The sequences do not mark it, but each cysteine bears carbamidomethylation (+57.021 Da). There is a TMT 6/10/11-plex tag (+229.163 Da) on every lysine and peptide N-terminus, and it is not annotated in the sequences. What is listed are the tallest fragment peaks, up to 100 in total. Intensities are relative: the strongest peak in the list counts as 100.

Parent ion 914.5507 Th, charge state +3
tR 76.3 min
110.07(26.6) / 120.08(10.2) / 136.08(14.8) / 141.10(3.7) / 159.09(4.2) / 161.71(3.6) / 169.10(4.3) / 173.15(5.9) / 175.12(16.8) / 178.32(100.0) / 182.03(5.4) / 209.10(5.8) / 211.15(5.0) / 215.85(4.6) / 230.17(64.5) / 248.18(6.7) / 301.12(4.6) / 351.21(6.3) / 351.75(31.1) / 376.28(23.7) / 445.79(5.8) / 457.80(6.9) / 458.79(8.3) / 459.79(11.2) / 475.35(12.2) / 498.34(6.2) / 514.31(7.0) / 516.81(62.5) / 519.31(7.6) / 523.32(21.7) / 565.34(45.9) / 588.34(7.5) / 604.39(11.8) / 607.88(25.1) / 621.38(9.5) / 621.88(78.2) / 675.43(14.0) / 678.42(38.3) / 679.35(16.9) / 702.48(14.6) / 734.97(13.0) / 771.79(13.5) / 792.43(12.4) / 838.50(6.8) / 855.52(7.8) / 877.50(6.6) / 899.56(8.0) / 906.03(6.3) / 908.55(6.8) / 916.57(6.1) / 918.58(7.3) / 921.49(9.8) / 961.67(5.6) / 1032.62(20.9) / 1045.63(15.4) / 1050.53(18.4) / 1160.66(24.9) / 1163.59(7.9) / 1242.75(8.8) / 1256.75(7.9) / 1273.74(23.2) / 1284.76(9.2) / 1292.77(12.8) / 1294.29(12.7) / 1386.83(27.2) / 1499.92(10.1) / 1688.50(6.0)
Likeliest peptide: TKTENPLILIDEVDKIGR [very strong]
Theoretical neutral mass: 2740.6307 Da
Bonds covered: 11 of 17
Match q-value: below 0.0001
Source protein: Lon protease homolog, mitochondrial (LONP1, P36776)
Location: 580-597
Organism: Homo sapiens
Neutral mass: 2740.630 Da
Assignments:
| m/z | ion |
|---|---|
| 175.12 | y1 |
| 702.48 | y4 |
| 351.75 | y4++ |
| 916.57 | y6 |
| 458.79 | y6++ |
| 1045.63 | y7 |
| 523.32 | y7++ |
| 1160.66 | y8 |
| 1273.74 | y9 |
| 1386.83 | y10 |
| 1499.92 | y11 |
| 855.52 | y13++ |
| 918.58 | b4 |
| 459.79 | b4++ |
| 1032.62 | b5 |
| 516.81 | b5++ |
| 565.34 | b6++ |
| 1242.75 | b7 |
| 621.88 | b7++ |
| 678.42 | b8++ |
| 734.97 | b9++ |
| 899.56 | y6-NH3 |
| 514.31 | y7-H2O++ |
| 908.55 | precursor-H2O+++ |
| 211.15 | internal-PL |
| 230.17 | tag ion |

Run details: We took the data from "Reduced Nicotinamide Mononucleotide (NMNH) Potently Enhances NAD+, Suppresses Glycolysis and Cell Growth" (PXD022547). The sample is from Homo sapiens. Cleavage enzyme: trypsin. Instrument: Orbitrap Fusion Lumos, HCD.